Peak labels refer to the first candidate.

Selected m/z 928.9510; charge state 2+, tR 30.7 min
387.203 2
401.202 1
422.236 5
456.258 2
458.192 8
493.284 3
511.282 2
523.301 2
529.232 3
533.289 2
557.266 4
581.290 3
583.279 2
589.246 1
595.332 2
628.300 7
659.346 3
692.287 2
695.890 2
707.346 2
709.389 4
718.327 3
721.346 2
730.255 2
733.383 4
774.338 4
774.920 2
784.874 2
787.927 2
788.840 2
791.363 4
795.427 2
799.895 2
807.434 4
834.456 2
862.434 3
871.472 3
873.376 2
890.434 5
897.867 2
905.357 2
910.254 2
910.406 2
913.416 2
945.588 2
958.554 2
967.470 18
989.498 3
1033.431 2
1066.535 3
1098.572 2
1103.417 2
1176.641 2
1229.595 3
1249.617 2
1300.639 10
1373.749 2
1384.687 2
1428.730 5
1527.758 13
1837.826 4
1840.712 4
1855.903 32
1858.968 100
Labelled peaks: 422.24: y4, 493.28: y5, 807.43: y8, 967.47: y9, 1066.54: y10, 1229.60: y11, 1300.64: y12, 458.19: b4, 557.27: b5, 628.30: b6, 791.36: b7, 890.43: b8, 774.34: b7-NH3, 1033.43: b9-NH3, 862.43: a8
Sequence: VDNEVAYVC[+57.0215]VTNAAFGK
Confidence in the match: 99%
Calculated monoisotopic mass: 1855.8774 Da
Mass error: +5.4 ppm
Cleavages seen: 8 of 16
Neutral mass: 1855.887 Da
Order not shown by the fragments: V1-E4, V10-N12, A14-K17

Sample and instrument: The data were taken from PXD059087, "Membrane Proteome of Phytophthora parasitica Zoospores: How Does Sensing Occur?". Taxonomy: Phytophthora nicotianae. Sample conditions: material: zoospore flagella membrane fraction; time: zoospore stage; medium: V8 liquid medium, then 2% water agar for 7 days, zoospores released in water; extract: membrane-enriched (Mem-PER), SDS-PAGE gel band in-gel tryptic digest. The enzyme used for digestion was trypsin. The mass spectrometer used for acquisition was timsTOF Pro.